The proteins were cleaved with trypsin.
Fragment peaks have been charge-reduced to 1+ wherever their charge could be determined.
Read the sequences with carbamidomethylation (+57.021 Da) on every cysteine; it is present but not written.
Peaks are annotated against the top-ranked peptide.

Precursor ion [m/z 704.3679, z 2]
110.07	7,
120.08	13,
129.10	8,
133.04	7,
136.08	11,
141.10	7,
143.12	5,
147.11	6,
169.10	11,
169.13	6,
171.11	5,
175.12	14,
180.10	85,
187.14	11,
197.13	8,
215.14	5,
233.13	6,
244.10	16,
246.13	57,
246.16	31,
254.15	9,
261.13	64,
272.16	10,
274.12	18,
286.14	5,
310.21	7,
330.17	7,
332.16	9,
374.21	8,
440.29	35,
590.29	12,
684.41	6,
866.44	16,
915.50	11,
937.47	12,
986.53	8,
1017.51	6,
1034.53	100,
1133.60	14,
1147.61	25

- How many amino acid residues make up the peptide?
  12 residues.

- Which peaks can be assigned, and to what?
  y1 175.12, y2 246.16, y5 590.29, y7 866.44, y8 937.47, y9 1034.53, y10 1147.61, b2 261.13, b3 374.21, y9-NH3 1017.51, b2-CH4SO 197.13, b3-CH4SO 310.21, a2 233.13, int PA-CO 141.10, int PA 169.10, int LT-CO 187.14, int LT 215.14, int PAY 332.16, imm Y 136.08

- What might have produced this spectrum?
  LM[+15.9949]LPAYLTQDAR
Confidence: 99%

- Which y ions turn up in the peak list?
  y1, y2, y5, y7, y8, y9 and y10.

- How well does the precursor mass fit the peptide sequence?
  m/z (calc) = 704.3687; error = -1.1 ppm.